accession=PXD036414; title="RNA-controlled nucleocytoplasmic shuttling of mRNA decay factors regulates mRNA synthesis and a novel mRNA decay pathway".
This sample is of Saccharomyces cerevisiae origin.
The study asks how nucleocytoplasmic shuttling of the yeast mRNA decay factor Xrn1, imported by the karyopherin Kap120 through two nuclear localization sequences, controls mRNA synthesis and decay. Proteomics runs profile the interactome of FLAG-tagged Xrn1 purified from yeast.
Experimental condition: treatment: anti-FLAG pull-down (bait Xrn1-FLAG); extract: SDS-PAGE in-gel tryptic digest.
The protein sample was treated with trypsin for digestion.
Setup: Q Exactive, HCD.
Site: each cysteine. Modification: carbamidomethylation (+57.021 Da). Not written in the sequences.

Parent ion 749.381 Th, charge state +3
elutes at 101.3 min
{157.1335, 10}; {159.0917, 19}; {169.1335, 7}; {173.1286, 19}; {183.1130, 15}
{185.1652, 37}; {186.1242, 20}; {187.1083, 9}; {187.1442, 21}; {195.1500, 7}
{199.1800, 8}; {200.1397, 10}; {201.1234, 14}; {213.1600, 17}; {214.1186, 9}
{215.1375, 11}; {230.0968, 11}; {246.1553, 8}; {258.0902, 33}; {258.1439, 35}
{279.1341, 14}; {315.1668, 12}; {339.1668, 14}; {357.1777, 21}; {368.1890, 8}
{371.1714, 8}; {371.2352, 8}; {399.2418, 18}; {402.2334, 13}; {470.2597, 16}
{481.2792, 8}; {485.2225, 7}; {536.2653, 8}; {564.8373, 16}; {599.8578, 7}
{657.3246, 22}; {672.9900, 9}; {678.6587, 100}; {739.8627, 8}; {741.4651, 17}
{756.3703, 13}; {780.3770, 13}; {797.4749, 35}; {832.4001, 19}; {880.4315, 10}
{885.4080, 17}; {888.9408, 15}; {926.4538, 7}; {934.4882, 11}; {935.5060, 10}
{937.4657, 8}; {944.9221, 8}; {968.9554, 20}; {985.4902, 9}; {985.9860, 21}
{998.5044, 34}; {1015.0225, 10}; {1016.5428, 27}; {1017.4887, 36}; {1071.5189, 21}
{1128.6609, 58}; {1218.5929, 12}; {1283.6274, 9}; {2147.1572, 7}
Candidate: LVPCLNAM[Oxidation]LFGPHGSINFDK - 0.90
PTMs: oxidation on M8
Formula: C101H156N26O28S2
Explained intensity: 36%
Bond coverage: 7 of 19
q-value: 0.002
From protein: rDNA transcriptional regulator POL5 (POL5, P39985)
Organism: Saccharomyces cerevisiae
Precursor neutral mass: 2245.121 Da
Stretches of unproven order: L1-V2, N6-A7, M8-L9, G11-K20
Explained peaks:
{157.1335, 10} unassigned; {159.0917, 19} unassigned; {169.1335, 7} unassigned; {173.1286, 19} unassigned; {183.1130, 15} unassigned
{185.1652, 37} a2; {186.1242, 20} unassigned; {187.1083, 9} unassigned; {187.1442, 21} unassigned; {195.1500, 7} b2-H2O
{199.1800, 8} unassigned; {200.1397, 10} unassigned; {201.1234, 14} unassigned; {213.1600, 17} b2; {214.1186, 9} unassigned
{215.1375, 11} unassigned; {230.0968, 11} unassigned; {246.1553, 8} unassigned; {258.0902, 33} unassigned; {258.1439, 35} internal GSI
{279.1341, 14} unassigned; {315.1668, 12} internal SIN; {339.1668, 14} unassigned; {357.1777, 21} unassigned; {368.1890, 8} unassigned
{371.1714, 8} unassigned; {371.2352, 8} unassigned; {399.2418, 18} unassigned; {402.2334, 13} unassigned; {470.2597, 16} unassigned
{481.2792, 8} unassigned; {485.2225, 7} unassigned; {536.2653, 8} y10++; {564.8373, 16} unassigned; {599.8578, 7} unassigned
{657.3246, 22} unassigned; {672.9900, 9} unassigned; {678.6587, 100} y18+++; {739.8627, 8} y13++; {741.4651, 17} unassigned
{756.3703, 13} unassigned; {780.3770, 13} unassigned; {797.4749, 35} unassigned; {832.4001, 19} y15++; {880.4315, 10} y16-NH3++
{885.4080, 17} unassigned; {888.9408, 15} y16++; {926.4538, 7} unassigned; {934.4882, 11} unassigned; {935.5060, 10} unassigned
{937.4657, 8} unassigned; {944.9221, 8} unassigned; {968.9554, 20} y17++; {985.4902, 9} y18-CH4SO++; {985.9860, 21} y18-CH4SO++ isotope
{998.5044, 34} unassigned; {1015.0225, 10} unassigned; {1016.5428, 27} unassigned; {1017.4887, 36} y18++; {1071.5189, 21} y10
{1128.6609, 58} unassigned; {1218.5929, 12} y11; {1283.6274, 9} unassigned; {2147.1572, 7} unassigned